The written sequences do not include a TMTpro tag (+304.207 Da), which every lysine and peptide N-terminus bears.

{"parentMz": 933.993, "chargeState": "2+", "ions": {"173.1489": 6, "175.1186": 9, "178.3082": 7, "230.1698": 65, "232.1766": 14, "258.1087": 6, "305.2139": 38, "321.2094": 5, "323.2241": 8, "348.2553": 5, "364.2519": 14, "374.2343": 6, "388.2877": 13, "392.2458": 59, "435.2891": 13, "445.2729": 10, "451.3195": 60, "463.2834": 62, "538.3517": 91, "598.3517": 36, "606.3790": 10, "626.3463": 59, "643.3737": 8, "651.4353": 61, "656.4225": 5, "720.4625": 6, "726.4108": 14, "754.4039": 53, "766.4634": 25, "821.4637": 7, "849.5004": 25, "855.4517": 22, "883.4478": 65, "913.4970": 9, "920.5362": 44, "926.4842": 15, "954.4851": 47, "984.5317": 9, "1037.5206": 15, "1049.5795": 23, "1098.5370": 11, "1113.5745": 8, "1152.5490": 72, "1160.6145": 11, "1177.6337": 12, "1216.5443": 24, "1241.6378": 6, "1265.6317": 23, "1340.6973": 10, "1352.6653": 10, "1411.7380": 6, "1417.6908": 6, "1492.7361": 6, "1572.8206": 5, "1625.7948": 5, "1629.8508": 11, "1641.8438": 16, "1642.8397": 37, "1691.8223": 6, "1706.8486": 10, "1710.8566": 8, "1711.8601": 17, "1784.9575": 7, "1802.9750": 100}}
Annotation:
451.3195	y1+ +K
538.3517	y2+ +S
651.4353	y3+ +I
766.4634	y4+ +D
913.4970	y5+ +M(+15.99)
984.5317	y6+ +A
1113.5745	y7+ +E
1241.6378	y8+ +Q
392.2458	b1+ +S
463.2834	b2+ +A
626.3463	b3+ +Y
754.4039	b4+ +Q
883.4478	b5+ +E
954.4851	b6+ +A
1216.5443	b8+ +M(+15.99)D
849.5004	y5-CH4SO+
920.5362	y6-CH4SO+
1049.5795	y7-CH4SO+
1177.6337	y8-CH4SO+
1340.6973	y9-CH4SO+
1411.7380	y10-CH4SO+
445.2729	b2-H2O+
1037.5206	b7-CH4SO+
1152.5490	b8-CH4SO+
1265.6317	b9-CH4SO+
1352.6653	b10-CH4SO+
364.2519	a1+
435.2891	a2+
598.3517	a3+
726.4108	a4+
855.4517	a5+
926.4842	a6+
258.1087	int QE
305.2139	cleaved tag
Proposed peptide: SAYQEAM(+15.99)DISK [confident, 99%]
Modified residues: oxidation on M7; Formula: C68[13C]14H133N15[15N]4O27S; Explained intensity: 71%; Backbone bonds with an ion: 10 of 10; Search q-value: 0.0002; Organism: Mus musculus; Neutral mass: 1865.971 Da; Order not shown by the fragments: none

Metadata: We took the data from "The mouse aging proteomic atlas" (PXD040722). The sample was taken from Mus musculus. Sample conditions: strain: C57BL/6J; genotype: wild type; mixed in run: ages 6, 15, 24 and 30 months. enzyme=trypsin. These spectra were measured on Orbitrap Fusion Lumos.